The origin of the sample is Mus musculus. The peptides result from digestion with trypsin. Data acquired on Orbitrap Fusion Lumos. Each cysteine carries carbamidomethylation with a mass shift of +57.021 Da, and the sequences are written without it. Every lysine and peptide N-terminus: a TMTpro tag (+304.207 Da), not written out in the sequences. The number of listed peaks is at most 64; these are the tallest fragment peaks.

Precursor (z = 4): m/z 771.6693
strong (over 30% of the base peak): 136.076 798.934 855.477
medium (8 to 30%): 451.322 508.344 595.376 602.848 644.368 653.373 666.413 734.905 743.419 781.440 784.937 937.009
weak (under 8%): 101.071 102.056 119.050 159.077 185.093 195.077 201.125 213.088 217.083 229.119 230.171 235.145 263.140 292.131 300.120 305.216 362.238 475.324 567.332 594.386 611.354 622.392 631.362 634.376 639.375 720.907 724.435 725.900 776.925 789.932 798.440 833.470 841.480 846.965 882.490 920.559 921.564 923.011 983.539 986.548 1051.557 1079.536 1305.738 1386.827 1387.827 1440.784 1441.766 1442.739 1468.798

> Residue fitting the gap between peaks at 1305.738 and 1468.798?
The interval measures 163.060 and matches tyrosine (Y), residue mass 163.063.

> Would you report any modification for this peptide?
No reportable modification.

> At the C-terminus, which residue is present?
That is lysine (K).

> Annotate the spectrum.
| m/z | ion |
|---|---|
| 101.071 | Q immonium |
| 102.056 | E immonium |
| 136.076 | Y immonium |
| 159.077 | AS internal |
| 201.125 | LD-CO internal |
| 217.083 | TD internal |
| 229.119 | LD internal |
| 235.145 | YV-CO internal |
| 263.140 | YV internal |
| 292.131 | YQ internal |
| 305.216 | intact tag |
| 451.322 | y(1) |
| 508.344 | y(2) |
| 567.332 | b(7)++ |
| 595.376 | y(3) |
| 602.848 | b(8)++ |
| 634.376 | b(3) |
| 644.368 | b(9)-H2O++ |
| 653.373 | b(9)++ |
| 666.413 | y(4) |
| 725.900 | b(10)-H2O++ |
| 734.905 | b(10)++ |
| 781.440 | y(5) |
| 789.932 | b(11)-H2O++ |
| 798.934 | b(11)++ |
| 846.965 | b(12)-NH3++ |
| 855.477 | b(12)++ |
| 882.490 | y(6) |
| 937.009 | b(13)++ |
| 983.539 | y(7) |
| 986.548 | b(14)++ |
| 1305.738 | b(9) |
| 1468.798 | b(10) |

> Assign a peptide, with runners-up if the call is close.
* TLDRETIATYQLYVETTDASGK (confidence 99%)

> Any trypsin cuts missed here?
Yes: after R4 (1 in all).